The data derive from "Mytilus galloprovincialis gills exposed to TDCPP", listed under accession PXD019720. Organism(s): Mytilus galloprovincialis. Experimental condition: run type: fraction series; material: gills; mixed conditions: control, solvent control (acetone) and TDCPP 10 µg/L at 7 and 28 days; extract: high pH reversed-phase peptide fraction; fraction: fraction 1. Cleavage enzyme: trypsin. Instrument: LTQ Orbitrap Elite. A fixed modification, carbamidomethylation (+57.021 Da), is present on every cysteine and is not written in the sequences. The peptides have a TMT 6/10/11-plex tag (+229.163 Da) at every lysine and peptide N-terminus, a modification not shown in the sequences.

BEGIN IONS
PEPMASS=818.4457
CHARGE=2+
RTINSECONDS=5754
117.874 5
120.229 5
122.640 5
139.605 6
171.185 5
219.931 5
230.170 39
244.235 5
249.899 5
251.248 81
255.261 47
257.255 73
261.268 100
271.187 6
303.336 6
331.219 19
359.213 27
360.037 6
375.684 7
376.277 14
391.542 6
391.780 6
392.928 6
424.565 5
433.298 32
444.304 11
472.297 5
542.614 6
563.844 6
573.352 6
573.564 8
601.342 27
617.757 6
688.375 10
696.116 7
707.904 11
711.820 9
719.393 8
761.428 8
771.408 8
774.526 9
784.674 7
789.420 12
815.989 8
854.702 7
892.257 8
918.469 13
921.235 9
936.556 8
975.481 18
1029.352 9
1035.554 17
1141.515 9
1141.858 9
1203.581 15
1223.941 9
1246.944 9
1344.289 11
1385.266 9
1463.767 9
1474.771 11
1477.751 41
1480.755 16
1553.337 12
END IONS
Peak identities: y1 376.28; y2 433.30; y8 1035.55; b1 359.21; b2 472.30; b3 601.34; b4 688.38; b5 789.42; b6 918.47; b7 975.48; b5-H2O 771.41; a1 331.22; a2 444.30; a5 761.43; tag ion 230.17
ID: EIESTEGIDGK
Confidence: almost certain, 99%
Molecular formula: C64[13C]8H120N14[15N]2O26
Monoisotopic mass: 1634.8769 Da
Matched intensity: 27%
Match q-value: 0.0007
Protein match: Signal recognition particle subunit SRP68 (MGAL_10B033792, A0A8B6H4W1)
Protein positions: 298-308
Protein's organism: Mytilus galloprovincialis
Residues whose order the peaks leave open: I8-D9